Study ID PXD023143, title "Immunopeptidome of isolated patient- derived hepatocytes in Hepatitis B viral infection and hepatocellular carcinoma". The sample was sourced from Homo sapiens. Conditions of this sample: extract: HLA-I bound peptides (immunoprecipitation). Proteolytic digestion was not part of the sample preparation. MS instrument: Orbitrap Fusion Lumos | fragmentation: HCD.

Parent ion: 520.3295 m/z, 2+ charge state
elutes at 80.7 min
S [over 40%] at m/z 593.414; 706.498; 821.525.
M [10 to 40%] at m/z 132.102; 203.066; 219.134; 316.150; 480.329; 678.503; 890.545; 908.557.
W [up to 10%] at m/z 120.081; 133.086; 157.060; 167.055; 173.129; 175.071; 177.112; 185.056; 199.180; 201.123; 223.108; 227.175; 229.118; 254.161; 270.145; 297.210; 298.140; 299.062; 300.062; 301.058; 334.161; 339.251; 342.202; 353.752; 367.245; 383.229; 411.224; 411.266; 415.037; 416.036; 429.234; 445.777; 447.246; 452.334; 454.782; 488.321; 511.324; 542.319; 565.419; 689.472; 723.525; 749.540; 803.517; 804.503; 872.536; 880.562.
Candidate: RPIILLDSL
Match confidence: 0.99
Competing matches: none
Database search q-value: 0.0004; Protein: Deubiquitinating protein VCPIP1 (VCPIP1, Q96JH7); Position in protein: 301-309; Organism: Homo sapiens; Order not shown by the fragments: R1-P2
Annotated peaks: 132.102 -> y(1); 219.134 -> y(2); 334.161 -> y(3); 447.246 -> y(4); 254.161 -> b(2); 367.245 -> b(3); 480.329 -> b(4); 593.414 -> b(5); 297.210 -> b(5)++; 706.498 -> b(6); 353.752 -> b(6)++; 821.525 -> b(7); 411.266 -> b(7)++; 908.557 -> b(8); 454.782 -> b(8)++; 201.123 -> y(2)-H2O; 316.150 -> y(3)-H2O; 429.234 -> y(4)-H2O; 542.319 -> y(5)-H2O; 689.472 -> b(6)-NH3; 803.517 -> b(7)-H2O; 804.503 -> b(7)-NH3; 890.545 -> b(8)-H2O; 445.777 -> b(8)-H2O++; 339.251 -> a(3); 452.334 -> a(4); 565.419 -> a(5); 678.503 -> a(6); 880.562 -> a(8); 511.324 -> precursor-H2O++; 175.071 -> internal DS-CO; 185.056 -> internal DS-H2O; 199.180 -> internal II-CO; 203.066 -> internal DS; 227.175 -> internal II; 229.118 -> internal LD; 342.202 -> internal LLD